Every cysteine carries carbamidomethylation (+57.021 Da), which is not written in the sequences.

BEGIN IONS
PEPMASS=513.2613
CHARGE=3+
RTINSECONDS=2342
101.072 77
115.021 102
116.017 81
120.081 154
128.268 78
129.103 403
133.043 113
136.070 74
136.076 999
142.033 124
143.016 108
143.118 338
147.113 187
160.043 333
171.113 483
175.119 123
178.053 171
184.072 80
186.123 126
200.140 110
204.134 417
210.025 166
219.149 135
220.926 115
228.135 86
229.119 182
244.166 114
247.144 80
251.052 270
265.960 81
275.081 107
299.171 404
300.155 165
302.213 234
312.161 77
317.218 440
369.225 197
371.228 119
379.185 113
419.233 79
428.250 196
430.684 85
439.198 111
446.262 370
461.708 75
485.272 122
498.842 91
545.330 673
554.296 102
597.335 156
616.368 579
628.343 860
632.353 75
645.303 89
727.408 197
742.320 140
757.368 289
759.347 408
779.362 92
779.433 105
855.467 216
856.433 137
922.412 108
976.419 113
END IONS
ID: KLENCNYAVELGK, high, 85%; or KIENCNYAVELGK, very low, 15%
Leucine and isoleucine cannot be told apart here.
Molecular formula: C66H108N18O22S; Calculated monoisotopic mass: 1536.7606 Da; Intensity explained: 45%; Precursor neutral mass: 1536.762 Da; Order not shown by the fragments: K1-E3
Interpreted peaks for the first candidate:
- 129.103: y1-H2O
- 133.043: Imm-C(cam)
- 136.076: Imm-Y
- 147.113: y1
- 186.123: y2-H2O
- 204.134: y2
- 300.155: int. AVE
- 317.218: y3
- 371.228: b3
- 428.250: y4-H2O
- 446.262: y4
- 461.708: b7^2
- 485.272: b4
- 545.330: y5
- 616.368: y6
- 645.303: b5
- 742.320: b6-NH3
- 759.347: b6
- 779.433: y7
- 922.412: b7
- 976.419: b8-NH3

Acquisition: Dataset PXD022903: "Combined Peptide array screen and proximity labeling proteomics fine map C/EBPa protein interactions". The sample material stems from Homo sapiens. Conditions of this sample: strain: NB4; material: cells; genotype: BirA* ligase only (control); extract: neutravidin pulldown of biotinylated proteins; method: BioID, label-free DDA, Q Exactive HF-X. Peptides were produced with trypsin as the protease. Fragmentation: HCD.